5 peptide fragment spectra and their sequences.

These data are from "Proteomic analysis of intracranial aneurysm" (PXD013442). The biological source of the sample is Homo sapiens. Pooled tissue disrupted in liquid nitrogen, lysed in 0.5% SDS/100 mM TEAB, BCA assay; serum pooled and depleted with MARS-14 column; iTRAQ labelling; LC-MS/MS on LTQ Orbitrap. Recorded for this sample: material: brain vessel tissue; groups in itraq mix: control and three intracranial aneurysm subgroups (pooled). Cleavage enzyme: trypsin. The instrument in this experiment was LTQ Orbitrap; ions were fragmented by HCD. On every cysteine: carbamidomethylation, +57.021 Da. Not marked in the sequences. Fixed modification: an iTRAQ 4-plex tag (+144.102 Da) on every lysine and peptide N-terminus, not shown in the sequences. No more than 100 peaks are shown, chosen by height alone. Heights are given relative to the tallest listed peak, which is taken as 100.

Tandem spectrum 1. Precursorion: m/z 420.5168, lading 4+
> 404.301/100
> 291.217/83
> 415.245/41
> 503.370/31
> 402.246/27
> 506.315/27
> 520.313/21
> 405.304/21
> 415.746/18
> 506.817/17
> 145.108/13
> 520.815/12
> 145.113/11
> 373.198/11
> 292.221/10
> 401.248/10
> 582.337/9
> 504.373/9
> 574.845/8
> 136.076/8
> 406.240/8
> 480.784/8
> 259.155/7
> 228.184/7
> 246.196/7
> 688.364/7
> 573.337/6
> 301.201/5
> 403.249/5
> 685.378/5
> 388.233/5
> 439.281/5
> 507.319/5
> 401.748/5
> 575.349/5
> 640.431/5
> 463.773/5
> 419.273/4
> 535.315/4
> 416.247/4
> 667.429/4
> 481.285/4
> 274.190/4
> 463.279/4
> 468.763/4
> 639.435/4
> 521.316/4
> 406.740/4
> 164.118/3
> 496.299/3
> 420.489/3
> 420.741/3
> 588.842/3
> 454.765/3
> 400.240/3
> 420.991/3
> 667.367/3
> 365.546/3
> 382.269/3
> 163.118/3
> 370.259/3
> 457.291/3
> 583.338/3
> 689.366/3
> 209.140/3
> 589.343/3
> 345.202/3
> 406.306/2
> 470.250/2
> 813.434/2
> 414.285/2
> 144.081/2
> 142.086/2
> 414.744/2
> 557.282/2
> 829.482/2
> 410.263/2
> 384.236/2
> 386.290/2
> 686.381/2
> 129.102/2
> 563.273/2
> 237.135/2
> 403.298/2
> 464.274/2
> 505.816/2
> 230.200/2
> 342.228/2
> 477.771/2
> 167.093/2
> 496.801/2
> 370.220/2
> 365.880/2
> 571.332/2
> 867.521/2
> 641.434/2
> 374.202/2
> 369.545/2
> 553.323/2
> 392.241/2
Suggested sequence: NNPSKPLHVIK
Confidence in the match: probable, 90%
PTMs: only the fixed ones
Monoisotopic mass: 1678.0255 Da
Taxon: Homo sapiens
Annotation: 209.140 internal-HV-28; 237.135 internal-HV; 259.155 b1; 274.190 y1-17; 291.217 y1; 292.221 y1+i; 345.202 a2; 370.259 internal-KP; 373.198 b2; 374.202 b2+i; 386.290 y2-18; 404.301 y2; 405.304 y2+i; 406.240 b5-18(2+); 406.306 y2+2i; 406.740 b5-18(2+)+i; 415.245 b5(2+); 415.746 b5(2+)+i; 416.247 b5(2+)+2i; 439.281 internal-PSK-18; 454.765 b6-18(2+); 457.291 internal-PSK; 463.773 b6(2+); 464.274 b6(2+)+i; 470.250 b3; 503.370 y3; 504.373 y3+i; 520.313 b7(2+); 520.815 b7(2+)+i; 521.316 b7(2+)+2i; 557.282 b4; 571.332 internal-NPSK; 588.842 b8(2+); 589.343 b8(2+)+i; 640.431 y4; 641.434 y4+i; 667.429 internal-PSKPL; 829.482 b5

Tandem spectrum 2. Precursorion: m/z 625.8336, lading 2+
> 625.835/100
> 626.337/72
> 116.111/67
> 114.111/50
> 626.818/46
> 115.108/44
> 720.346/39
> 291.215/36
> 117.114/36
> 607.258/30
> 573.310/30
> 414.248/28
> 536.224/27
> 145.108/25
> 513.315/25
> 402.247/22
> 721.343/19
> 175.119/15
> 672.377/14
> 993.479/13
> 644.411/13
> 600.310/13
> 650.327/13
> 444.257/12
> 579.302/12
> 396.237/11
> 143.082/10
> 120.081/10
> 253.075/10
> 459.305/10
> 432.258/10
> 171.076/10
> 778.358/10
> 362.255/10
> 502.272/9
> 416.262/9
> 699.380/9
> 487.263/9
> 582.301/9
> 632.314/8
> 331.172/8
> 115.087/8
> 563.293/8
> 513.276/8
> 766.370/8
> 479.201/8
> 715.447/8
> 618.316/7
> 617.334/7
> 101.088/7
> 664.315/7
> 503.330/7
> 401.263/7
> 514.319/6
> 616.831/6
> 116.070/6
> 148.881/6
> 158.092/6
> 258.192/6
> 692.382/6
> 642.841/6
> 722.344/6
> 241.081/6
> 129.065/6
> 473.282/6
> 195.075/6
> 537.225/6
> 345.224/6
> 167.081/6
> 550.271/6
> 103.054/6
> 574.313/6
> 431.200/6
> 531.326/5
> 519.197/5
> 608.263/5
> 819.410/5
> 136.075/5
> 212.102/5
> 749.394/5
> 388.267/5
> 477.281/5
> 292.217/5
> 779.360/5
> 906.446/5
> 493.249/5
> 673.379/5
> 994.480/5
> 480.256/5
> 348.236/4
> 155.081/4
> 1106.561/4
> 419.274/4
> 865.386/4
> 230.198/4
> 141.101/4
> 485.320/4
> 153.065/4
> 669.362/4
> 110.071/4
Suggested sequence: ISSVLAGGSCR
Confidence in the match: secure, 99%
PTMs: only the fixed ones
Monoisotopic mass: 1249.6571 Da
Annotation: 114.111 tag reporter; 115.108 tag reporter; 116.111 tag reporter; 117.114 tag reporter; 145.108 cleaved tag; 158.092 y1-17; 175.119 y1; 230.198 a1; 258.192 b1; 345.224 b2; 414.248 b3-18; 432.258 b3; 479.201 y4; 503.330 a4; 513.315 b4-18; 514.319 b4-18+i; 519.197 y5-17; 531.326 b4; 536.224 y5; 537.225 y5+i; 607.258 y6; 608.263 y6+i; 616.831 precursor-18(2+); 617.334 precursor-18(2+)+i; 625.835 precursor(2+); 626.337 precursor(2+)+i; 644.411 b5; 715.447 b6; 720.346 y7; 819.410 y8; 906.446 y9; 993.479 y10; 994.480 y10+i

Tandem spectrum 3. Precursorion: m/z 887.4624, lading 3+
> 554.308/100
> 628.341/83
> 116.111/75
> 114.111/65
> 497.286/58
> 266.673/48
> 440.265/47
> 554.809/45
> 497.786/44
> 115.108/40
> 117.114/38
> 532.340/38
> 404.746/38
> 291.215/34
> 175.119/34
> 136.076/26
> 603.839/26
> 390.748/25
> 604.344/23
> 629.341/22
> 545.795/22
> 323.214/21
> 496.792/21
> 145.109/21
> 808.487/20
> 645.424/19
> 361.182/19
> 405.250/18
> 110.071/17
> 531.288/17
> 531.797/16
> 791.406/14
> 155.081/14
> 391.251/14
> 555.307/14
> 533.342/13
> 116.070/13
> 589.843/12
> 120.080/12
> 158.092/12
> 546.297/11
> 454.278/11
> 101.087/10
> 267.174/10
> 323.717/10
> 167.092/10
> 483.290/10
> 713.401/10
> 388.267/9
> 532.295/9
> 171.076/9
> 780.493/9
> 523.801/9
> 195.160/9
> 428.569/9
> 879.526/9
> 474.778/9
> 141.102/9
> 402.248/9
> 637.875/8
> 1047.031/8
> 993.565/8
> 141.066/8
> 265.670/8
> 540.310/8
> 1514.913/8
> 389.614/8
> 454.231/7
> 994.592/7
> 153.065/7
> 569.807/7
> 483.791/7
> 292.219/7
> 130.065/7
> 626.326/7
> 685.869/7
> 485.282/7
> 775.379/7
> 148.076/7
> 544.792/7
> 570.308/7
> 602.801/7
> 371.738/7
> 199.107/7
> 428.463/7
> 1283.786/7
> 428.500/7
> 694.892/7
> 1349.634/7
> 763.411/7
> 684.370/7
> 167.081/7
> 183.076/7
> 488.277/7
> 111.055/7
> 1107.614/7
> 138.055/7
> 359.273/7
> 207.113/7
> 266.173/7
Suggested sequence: KDLYANNVLSGGTTM(+15.99)YPGIADR
Confidence in the match: secure, 99%
PTMs: oxidation on M15
Monoisotopic mass: 2659.3519 Da
Annotation: 114.111 tag reporter; 115.108 tag reporter; 116.111 tag reporter; 117.114 tag reporter; 136.076 imm. Y; 145.109 cleaved tag; 155.081 internal-PG; 158.092 y1-17; 175.119 y1; 266.673 b2(2+); 267.174 b2(2+)+i; 323.214 b3(2+); 323.717 b3(2+)+i; 361.182 y3; 404.746 b4(2+); 405.250 b4(2+)+i; 440.265 b5(2+); 454.231 internal-PGIAD; 488.277 b6-18(2+); 497.286 b6(2+); 497.786 b6(2+)+i; 531.288 y5; 532.295 y5+i; 532.340 b2; 533.342 b2+i; 545.795 b7-17(2+); 546.297 b7-17(2+)+i; 554.308 b7(2+); 554.809 b7(2+)+i; 555.307 b7(2+)+2i; 603.839 b8(2+); 604.344 b8(2+)+i; 628.341 y6; 629.341 y6+i; 645.424 b3; 694.892 b10-18(2+); 780.493 a4; 791.406 y7; 808.487 b4; 879.526 b5; 993.565 b6; 1107.614 b7

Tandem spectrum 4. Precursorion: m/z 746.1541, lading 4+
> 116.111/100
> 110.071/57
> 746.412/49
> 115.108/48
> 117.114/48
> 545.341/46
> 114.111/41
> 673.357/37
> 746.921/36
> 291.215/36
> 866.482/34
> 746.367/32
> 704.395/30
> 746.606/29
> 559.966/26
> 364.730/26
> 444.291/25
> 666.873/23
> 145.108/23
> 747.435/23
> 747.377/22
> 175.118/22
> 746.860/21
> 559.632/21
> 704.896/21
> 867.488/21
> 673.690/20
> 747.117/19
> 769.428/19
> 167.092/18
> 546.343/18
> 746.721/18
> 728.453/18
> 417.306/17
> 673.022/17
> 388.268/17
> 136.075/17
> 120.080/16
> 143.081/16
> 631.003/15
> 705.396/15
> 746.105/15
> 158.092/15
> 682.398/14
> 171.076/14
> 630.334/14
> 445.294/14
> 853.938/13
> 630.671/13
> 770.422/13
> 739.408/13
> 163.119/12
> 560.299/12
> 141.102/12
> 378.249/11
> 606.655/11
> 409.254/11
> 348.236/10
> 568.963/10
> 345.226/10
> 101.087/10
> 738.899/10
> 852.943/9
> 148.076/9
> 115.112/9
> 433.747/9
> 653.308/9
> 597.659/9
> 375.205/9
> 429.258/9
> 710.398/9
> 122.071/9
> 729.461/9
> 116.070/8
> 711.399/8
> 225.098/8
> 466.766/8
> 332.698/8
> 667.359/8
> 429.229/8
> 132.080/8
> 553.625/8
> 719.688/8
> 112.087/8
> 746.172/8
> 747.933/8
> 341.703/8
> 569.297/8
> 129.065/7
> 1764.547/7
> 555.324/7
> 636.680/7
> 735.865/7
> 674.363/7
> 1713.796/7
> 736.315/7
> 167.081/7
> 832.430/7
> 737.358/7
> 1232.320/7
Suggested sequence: KPVDEYKDCHLAQVPSHTVVAR
Confidence in the match: secure, 99%
PTMs: only the fixed ones
Monoisotopic mass: 2980.5918 Da
Taxon: Homo sapiens
Annotation: 110.071 imm. H; 112.087 imm. R-17; 114.111 tag reporter; 115.108 tag reporter; 115.112 tag reporter; 116.111 tag reporter; 117.114 tag reporter; 136.075 imm. Y; 145.108 cleaved tag; 158.092 y1-17; 175.118 y1; 332.698 y6-18(2+); 341.703 y6(2+); 345.226 y3; 364.730 b4(2+); 417.306 b1; 433.747 y8(2+); 444.291 y4; 445.294 y4+i; 545.341 y5; 546.343 y5+i; 568.963 b10(3+); 569.297 b10(3+)+i; 606.655 b11(3+); 630.334 b12(3+); 630.671 b12(3+)+i; 631.003 b12(3+)+2i; 673.022 b13(3+); 673.357 b13(3+)+i; 673.690 b13(3+)+2i; 682.398 y6; 704.395 b8(2+); 704.896 b8(2+)+i; 705.396 b8(2+)+2i; 728.453 b4; 729.461 b4+i; 769.428 y7; 852.943 b10(2+); 866.482 y8; 867.488 y8+i

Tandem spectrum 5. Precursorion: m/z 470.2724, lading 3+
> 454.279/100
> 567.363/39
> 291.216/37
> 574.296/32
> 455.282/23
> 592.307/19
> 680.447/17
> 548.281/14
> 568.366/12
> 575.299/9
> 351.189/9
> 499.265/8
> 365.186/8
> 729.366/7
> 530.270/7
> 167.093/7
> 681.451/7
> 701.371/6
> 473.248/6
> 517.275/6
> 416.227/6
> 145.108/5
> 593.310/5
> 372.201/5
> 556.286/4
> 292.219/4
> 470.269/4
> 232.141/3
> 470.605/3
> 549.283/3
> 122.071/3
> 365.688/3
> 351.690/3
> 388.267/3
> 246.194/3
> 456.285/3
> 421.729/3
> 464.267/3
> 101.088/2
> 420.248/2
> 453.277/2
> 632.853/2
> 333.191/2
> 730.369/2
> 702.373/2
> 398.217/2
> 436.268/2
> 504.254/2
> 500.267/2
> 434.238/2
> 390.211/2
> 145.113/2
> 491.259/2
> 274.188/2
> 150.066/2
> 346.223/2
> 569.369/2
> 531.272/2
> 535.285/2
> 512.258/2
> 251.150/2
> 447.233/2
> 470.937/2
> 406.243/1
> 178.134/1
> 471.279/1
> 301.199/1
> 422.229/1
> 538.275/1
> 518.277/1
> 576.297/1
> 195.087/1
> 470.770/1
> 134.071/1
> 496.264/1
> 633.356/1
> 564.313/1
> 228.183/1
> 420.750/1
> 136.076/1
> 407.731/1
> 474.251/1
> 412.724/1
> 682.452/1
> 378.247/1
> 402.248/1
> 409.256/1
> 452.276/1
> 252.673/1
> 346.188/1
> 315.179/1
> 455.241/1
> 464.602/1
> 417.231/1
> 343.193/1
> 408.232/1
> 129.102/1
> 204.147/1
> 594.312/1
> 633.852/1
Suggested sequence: STTTGHLIYK
Confidence in the match: secure, 99%
PTMs: only the fixed ones
Monoisotopic mass: 1407.7965 Da
Annotation: 136.076 imm. Y; 145.108 cleaved tag; 167.093 internal-GH-28; 195.087 internal-GH; 204.147 a1; 232.141 b1; 251.150 internal-HL; 274.188 y1-17; 291.216 y1; 292.219 y1+i; 315.179 b2-18; 333.191 b2; 365.186 b6(2+); 365.688 b6(2+)+i; 406.243 a3; 409.256 y5(2+); 412.724 b7-18(2+); 416.227 b3-18; 417.231 b3-18+i; 421.729 b7(2+); 422.229 b7(2+)+i; 434.238 b3; 436.268 y2-18; 454.279 y2; 455.282 y2+i; 456.285 y2+2i; 464.267 precursor-18(3+); 464.602 precursor-18(3+)+i; 517.275 b4-18; 518.277 b4-18+i; 535.285 b4; 564.313 a5; 567.363 y3; 568.366 y3+i; 569.369 y3+2i; 574.296 b5-18; 575.299 b5-18+i; 592.307 b5; 593.310 b5+i; 594.312 b5+2i; 680.447 y4; 681.451 y4+i; 682.452 y4+2i; 701.371 a6; 702.373 a6+i; 729.366 b6; 730.369 b6+i